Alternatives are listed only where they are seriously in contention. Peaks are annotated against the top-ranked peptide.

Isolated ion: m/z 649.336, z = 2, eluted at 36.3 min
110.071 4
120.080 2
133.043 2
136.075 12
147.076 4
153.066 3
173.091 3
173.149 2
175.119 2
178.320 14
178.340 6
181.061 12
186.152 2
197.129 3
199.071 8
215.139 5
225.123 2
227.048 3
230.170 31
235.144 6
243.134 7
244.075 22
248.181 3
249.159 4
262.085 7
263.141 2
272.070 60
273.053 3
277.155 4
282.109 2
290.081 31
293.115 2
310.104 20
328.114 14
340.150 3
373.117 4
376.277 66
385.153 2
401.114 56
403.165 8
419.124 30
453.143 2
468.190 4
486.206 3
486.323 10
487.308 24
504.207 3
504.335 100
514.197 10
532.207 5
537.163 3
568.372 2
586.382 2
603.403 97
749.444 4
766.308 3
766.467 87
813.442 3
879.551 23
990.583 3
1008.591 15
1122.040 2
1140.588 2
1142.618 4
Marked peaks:
376.277  y1
504.335  y2
603.403  y3
766.467  y4
879.551  y5
1008.591  y6
290.081  b2
419.124  b3
532.207  b4
486.323  y2-H2O
487.308  y2-NH3
586.382  y3-NH3
749.444  y4-NH3
990.583  y6-H2O
272.070  b2-H2O
401.114  b3-H2O
514.197  b4-H2O
262.085  a2
215.139  int EL-CO
225.123  int EL-H2O
235.144  int YV-CO
243.134  int EL
249.159  int LY-CO
263.141  int YV
277.155  int LY
385.153  int C(+57.02)EL-H2O
403.165  int C(+57.02)EL
133.043  immonium C(cam)
136.075  immonium Y
230.170  intact tag
Candidate: EC(+57.02)ELYVQK(+229.16), probability 99%
Calculated monoisotopic mass: 1296.6587 Da; From protein: cAMP-dependent protein kinase type I-alpha regulatory subunit (PRKAR1A, P10644); Protein positions: 17-24; Order not shown by the fragments: E1-C2

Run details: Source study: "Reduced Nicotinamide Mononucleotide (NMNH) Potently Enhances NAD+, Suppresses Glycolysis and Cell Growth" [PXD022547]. Source organism: Homo sapiens. Digestion enzyme: trypsin. Spectra from Orbitrap Fusion Lumos, fragmentation method HCD.